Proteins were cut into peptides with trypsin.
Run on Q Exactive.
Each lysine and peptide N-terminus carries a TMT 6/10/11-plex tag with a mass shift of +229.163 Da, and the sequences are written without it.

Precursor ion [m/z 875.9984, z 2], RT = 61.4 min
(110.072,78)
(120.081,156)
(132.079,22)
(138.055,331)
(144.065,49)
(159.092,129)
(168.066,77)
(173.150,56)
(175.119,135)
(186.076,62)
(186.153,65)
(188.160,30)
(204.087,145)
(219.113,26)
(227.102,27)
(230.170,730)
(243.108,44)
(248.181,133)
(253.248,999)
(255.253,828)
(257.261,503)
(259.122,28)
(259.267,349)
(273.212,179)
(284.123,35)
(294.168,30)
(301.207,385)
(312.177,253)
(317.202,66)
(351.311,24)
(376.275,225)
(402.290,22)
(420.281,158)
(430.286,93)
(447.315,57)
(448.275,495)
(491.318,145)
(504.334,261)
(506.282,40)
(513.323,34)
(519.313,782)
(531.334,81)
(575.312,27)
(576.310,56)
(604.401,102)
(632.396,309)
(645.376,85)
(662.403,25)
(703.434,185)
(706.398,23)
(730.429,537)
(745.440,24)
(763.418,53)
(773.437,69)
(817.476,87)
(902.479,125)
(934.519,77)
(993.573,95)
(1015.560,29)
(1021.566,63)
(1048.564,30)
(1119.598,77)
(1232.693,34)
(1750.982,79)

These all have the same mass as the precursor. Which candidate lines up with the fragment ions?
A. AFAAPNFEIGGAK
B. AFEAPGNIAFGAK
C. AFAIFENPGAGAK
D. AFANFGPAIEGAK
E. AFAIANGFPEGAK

Chosen: E (AFAIANGFPEGAK).

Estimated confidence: 99%
Peak assignments: 120.081 [imm. F]; 219.113 [internal-FA]; 227.102 [internal-PE]; 230.170 [cleaved tag]; 243.108 [internal-ANG]; 273.212 [a1]; 284.123 [internal-PEG]; 301.207 [b1]; 376.275 [y1]; 420.281 [a2]; 430.286 [y2-NH3]; 447.315 [y2]; 448.275 [b2]; 491.318 [a3]; 504.334 [y3]; 519.313 [b3]; 604.401 [a4]; 632.396 [b4]; 703.434 [b5]; 730.429 [y5]; 817.476 [b6]; 934.519 [y7]; 993.573 [a8]; 1021.566 [b8]; 1048.564 [y8]; 1119.598 [y9]; 1232.693 [y10]; 1750.982 [precursor]